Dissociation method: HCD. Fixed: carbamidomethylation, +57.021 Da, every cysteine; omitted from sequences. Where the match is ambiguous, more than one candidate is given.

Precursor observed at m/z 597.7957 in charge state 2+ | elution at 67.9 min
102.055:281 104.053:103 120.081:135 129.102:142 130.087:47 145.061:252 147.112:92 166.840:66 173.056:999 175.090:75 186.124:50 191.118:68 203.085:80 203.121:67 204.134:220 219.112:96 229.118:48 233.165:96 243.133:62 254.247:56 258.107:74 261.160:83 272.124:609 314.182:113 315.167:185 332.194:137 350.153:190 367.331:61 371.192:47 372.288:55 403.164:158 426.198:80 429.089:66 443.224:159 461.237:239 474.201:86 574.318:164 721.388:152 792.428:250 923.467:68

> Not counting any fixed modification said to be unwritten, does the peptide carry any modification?
Yes, it bears carbamylation on the N-terminus.

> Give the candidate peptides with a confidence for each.
[+43.0058]-EVMAFIEQGK [0.99]

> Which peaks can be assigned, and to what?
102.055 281 imm. E
104.053 103 imm. M
120.081 135 imm. F
129.102 142 y1-18
130.087 47 y1-17
145.061 252 a1
147.112 92 y1
166.840 66 n/a
173.056 999 b1
175.090 75 int(MA-28)
186.124 50 y2-18
191.118 68 int(AF-28)
203.085 80 int(MA)
203.121 67 n/a
204.134 220 y2
219.112 96 int(AF)
229.118 48 n/a
233.165 96 int(FI-28)
243.133 62 int(IE)
254.247 56 n/a
258.107 74 int(EQ)
261.160 83 int(FI)
272.124 609 b2
314.182 113 y3-18
315.167 185 y3-17
332.194 137 y3
350.153 190 int(MAF)
367.331 61 n/a
371.192 47 int(IEQ)
372.288 55 n/a
403.164 158 b3
426.198 80 n/a
429.089 66 n/a
443.224 159 y4-18
461.237 239 y4
474.201 86 b4
574.318 164 y5
721.388 152 y6
792.428 250 y7
923.467 68 y8

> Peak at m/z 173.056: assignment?
The ion b1 accounts for m/z 173.056: the first residue (E), charge 1+.